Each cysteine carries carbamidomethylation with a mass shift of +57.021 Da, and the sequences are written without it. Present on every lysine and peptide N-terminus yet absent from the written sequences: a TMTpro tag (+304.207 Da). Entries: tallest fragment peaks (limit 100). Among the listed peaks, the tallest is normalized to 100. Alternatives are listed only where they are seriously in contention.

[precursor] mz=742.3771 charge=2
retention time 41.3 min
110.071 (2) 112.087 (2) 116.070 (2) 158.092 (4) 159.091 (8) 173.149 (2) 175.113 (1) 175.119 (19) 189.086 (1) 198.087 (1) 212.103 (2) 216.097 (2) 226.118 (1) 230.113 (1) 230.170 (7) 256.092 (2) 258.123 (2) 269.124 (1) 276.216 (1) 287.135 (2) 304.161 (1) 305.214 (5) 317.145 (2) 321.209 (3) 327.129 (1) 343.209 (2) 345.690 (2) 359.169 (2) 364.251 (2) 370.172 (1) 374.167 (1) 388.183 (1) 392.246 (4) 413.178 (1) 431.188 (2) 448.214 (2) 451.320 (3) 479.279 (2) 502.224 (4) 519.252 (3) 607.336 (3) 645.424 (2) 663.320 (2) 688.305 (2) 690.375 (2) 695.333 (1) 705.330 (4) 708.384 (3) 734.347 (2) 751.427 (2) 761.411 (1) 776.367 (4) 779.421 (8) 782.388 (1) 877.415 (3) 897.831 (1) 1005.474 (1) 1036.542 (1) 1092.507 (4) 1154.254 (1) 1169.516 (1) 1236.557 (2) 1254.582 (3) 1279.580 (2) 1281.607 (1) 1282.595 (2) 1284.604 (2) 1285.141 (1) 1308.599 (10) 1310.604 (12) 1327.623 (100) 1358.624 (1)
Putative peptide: SSQTAWAGSER
Probability correct: 0.99
Alternatives: none close
Mods: only the fixed ones | Calculated monoisotopic mass: 1482.7388 Da | Bond coverage: 9 of 10 | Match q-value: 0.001 | Organism: Mus musculus | Observed mass: 1482.740 Da
Annotation: y1 (175.119), y2 (304.161), y4 (448.214), y5 (519.252), y6 (705.330), y7 (776.367), y8 (877.415), y9 (1005.474), y10 (1092.507), b1 (392.246), b2 (479.279), b3 (607.336), b4 (708.384), b5 (779.421), b7 (1036.542), y1-NH3 (158.092), y2-NH3 (287.135), y3-NH3 (374.167), y4-NH3 (431.188), y5-NH3 (502.224), y6-NH3 (688.305), b4-H2O (690.375), b5-H2O (761.411), a1 (364.251), a5 (751.427), AGS-H2O internal (198.087), AGS internal (216.097), SQT internal (317.145), TAW internal (359.169), SQTA internal (388.183), immonium R-NH3 (112.087), immonium W (159.091), tag ion (305.214)

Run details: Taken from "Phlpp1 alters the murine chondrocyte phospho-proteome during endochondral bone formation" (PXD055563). In terms of species, the sample is from Mus musculus. Cleavage enzyme: trypsin. The measurements were made on Orbitrap Fusion Lumos.